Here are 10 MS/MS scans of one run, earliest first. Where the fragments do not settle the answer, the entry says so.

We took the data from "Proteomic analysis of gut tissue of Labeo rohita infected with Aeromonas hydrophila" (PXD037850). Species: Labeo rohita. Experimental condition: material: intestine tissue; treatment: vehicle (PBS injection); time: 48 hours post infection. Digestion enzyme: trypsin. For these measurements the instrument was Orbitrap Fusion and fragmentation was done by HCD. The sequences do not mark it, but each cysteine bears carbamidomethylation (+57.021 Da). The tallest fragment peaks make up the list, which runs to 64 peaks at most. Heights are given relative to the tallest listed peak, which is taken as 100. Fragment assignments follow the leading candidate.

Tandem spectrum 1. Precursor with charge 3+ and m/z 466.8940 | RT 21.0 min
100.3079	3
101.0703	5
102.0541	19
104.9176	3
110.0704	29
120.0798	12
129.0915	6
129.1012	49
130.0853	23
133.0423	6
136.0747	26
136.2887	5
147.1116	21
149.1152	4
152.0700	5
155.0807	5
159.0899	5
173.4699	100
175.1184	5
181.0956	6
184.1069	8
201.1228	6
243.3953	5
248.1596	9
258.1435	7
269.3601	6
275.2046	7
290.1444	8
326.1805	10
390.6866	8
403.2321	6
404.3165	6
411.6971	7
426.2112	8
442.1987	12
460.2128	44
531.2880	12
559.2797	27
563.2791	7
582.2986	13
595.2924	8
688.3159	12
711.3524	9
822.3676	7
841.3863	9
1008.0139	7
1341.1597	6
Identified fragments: 102.0541 (imm. E); 120.0798 (imm. F); 129.1012 (y1-18); 130.0853 (y1-17); 133.0423 (imm. C(cam)); 147.1116 (y1); 275.2046 (y2); 411.6971 (y6-18(2+)); 442.1987 (b4-18); 460.2128 (b4); 531.2880 (a5); 559.2797 (b5); 582.2986 (y4); 688.3159 (b6); 711.3524 (y5); 822.3676 (y6-18)
Sequence: RESSVEECFKK - very high
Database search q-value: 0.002
Residues the ladder does not order: R1-S4, C8-F9

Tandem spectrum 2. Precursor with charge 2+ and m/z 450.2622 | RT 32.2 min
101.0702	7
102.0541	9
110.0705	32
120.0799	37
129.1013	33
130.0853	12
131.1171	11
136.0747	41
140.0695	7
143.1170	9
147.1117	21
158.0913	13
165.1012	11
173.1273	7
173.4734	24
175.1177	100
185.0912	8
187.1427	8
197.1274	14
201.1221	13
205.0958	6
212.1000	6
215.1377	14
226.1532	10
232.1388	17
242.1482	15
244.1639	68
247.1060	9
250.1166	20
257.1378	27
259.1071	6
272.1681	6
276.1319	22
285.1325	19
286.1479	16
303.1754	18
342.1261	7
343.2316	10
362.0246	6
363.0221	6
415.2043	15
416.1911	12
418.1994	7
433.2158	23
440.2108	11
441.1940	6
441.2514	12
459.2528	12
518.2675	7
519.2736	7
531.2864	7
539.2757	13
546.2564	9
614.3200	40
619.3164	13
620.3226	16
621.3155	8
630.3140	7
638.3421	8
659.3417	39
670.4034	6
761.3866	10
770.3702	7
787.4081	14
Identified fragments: 101.0702 (a1); 102.0541 (imm. E); 129.1013 (y1-18); 130.0853 (y1-17); 147.1117 (y1); 212.1000 (b2-18); 226.1532 (y2-18); 244.1639 (y2); 342.1261 (b3-17); 343.2316 (y3); 440.2108 (b4-18); 441.1940 (b4-17); 441.2514 (precursor-18(2+)); 539.2757 (b5-18); 638.3421 (b6-18); 670.4034 (y6)
Sequence: QTEVVVPK - moderate

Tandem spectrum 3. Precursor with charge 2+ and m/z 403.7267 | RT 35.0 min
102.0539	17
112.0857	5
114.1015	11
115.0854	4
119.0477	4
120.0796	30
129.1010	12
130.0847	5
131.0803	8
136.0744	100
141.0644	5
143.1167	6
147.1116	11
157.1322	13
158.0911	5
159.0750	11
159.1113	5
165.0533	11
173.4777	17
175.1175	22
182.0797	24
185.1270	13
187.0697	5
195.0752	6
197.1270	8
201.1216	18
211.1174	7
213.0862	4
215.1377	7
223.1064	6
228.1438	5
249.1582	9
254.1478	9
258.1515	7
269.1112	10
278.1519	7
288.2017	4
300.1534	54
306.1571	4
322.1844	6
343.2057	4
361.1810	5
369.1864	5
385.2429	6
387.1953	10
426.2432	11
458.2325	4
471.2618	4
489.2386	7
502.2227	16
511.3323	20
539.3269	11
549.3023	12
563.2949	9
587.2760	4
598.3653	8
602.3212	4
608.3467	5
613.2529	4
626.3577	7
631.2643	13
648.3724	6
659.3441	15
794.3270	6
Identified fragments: 129.1010 (y1-18); 130.0847 (y1-17); 131.0803 (a2); 141.0644 (b2-18); 147.1116 (y1); 159.0750 (b2); 278.1519 (y2); 549.3023 (y5); 648.3724 (y6)
Sequence: ASVGTLMK - moderate

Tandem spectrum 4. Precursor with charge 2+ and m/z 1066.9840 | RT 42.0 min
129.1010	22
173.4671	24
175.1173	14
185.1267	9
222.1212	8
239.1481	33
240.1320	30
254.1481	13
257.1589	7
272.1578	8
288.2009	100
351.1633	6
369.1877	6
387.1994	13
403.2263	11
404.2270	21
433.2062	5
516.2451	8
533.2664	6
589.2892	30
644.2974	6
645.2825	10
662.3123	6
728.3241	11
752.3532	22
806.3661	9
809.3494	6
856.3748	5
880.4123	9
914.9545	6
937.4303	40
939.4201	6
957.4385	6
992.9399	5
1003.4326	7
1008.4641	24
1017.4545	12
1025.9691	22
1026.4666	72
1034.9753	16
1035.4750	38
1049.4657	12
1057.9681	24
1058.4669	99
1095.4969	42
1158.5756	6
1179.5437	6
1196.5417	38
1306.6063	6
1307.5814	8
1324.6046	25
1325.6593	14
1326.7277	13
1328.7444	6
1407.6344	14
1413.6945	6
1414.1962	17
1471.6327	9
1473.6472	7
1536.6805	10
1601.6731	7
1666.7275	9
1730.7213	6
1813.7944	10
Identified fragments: 175.1173 (y1); 239.1481 (b2-18); 240.1320 (b2-17); 257.1589 (b2); 288.2009 (y2); 387.1994 (b3-17); 403.2263 (y3); 404.2270 (b3); 516.2451 (b4-17); 533.2664 (b4); 589.2892 (y5); 644.2974 (b5-18); 645.2825 (b5-17); 662.3123 (b5); 752.3532 (y6); 809.3494 (b6); 880.4123 (y7); 937.4303 (y8); 1008.4641 (y9); 1034.9753 (precursor-64(2+)); 1035.4750 (precursor-64(2+) 13C); 1057.9681 (precursor-18(2+)); 1058.4669 (precursor-17(2+)); 1095.4969 (y10); 1196.5417 (y11); 1306.6063 (y12-18); 1307.5814 (y12-17); 1324.6046 (y12); 1407.6344 (y13-64); 1471.6327 (y13); 1536.6805 (y14-64); 1601.6731 (b14); 1666.7275 (b15-64); 1730.7213 (b15)
Sequence: QKFEEM(ox)QTSAGQYGEDLR - very high
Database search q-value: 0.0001
Residues the ladder does not order: Q1-K2

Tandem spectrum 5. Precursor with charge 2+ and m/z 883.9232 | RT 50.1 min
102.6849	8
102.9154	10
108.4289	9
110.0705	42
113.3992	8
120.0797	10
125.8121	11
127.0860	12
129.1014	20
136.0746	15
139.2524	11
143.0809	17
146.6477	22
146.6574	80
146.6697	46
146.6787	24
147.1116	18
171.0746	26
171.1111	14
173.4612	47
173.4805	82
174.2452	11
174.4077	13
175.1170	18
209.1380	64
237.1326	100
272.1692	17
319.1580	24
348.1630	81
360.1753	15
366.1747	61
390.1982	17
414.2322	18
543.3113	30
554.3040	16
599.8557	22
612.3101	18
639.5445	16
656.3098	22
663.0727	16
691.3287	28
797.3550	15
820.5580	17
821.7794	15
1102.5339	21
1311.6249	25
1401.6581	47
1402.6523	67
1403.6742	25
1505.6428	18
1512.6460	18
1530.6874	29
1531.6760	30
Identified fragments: 110.0705 (imm. H); 129.1014 (y1-18); 147.1116 (y1); 209.1380 (a2); 237.1326 (b2); 319.1580 (y3); 348.1630 (b3-18); 366.1747 (b3); 390.1982 (y4); 1401.6581 (y15); 1402.6523 (y15 13C); 1530.6874 (y16)
Sequence: HVEPDSPATAAGLMAGDK - high
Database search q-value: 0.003
Residues the ladder does not order: H1-V2, P4-M14, G16-D17

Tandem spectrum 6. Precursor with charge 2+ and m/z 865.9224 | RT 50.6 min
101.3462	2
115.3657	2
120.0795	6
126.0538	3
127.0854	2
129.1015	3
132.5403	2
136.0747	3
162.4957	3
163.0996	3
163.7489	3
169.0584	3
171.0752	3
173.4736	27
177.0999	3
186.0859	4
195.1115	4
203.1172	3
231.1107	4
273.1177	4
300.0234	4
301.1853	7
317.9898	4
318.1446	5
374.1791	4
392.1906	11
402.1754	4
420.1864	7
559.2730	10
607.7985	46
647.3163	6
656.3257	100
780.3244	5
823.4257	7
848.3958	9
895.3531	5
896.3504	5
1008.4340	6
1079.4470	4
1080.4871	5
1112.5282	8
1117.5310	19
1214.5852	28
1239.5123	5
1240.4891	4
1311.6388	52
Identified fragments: 120.0795 (imm. F); 177.0999 (a2); 195.1115 (internal-PP); 392.1906 (a5); 402.1754 (b5-18); 420.1864 (b5); 559.2730 (y11(2+)); 607.7985 (y12(2+)); 647.3163 (y13-18(2+)); 656.3257 (y13(2+)); 848.3958 (y8); 1117.5310 (y11); 1214.5852 (y12); 1311.6388 (y13)
Sequence: GFSGAPPPTATSVEEAGR - low

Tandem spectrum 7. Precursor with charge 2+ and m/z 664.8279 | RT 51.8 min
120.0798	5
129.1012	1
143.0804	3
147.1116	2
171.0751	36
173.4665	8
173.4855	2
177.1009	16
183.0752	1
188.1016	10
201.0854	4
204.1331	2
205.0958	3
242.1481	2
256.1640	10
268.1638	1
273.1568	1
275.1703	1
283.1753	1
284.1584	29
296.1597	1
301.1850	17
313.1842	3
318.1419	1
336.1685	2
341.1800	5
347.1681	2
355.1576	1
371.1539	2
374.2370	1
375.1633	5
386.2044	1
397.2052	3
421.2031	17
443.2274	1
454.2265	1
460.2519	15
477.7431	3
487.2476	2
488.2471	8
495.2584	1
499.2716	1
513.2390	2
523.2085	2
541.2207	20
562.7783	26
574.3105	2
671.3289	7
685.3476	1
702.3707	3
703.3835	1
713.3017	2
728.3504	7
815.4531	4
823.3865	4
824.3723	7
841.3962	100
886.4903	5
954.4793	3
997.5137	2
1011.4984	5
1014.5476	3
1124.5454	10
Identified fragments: none
Sequence: unassigned

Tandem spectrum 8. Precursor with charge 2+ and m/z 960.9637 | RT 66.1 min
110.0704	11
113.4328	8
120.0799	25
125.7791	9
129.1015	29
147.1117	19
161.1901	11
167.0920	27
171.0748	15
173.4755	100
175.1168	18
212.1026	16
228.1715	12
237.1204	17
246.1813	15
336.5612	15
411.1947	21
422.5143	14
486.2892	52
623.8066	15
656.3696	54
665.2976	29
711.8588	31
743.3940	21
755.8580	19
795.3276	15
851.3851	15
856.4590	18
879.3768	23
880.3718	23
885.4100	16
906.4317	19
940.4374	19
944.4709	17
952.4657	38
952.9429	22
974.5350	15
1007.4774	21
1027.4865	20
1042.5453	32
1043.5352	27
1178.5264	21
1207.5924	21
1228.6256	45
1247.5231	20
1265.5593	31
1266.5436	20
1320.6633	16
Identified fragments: none
Sequence: unidentified

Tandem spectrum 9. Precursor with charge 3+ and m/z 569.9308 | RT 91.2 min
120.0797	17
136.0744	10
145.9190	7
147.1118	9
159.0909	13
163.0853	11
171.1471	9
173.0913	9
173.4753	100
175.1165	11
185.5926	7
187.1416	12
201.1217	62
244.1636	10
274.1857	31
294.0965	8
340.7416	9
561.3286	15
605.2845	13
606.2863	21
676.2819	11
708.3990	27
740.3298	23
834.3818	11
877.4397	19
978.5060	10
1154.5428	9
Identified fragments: none
Sequence: no peptide assigned

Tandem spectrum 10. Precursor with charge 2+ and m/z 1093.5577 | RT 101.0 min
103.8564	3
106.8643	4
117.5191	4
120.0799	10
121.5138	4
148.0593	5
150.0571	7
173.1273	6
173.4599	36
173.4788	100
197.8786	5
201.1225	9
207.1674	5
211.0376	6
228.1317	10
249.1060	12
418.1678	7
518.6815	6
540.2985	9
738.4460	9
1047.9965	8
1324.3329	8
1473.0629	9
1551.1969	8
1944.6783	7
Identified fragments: none
Sequence: no confident match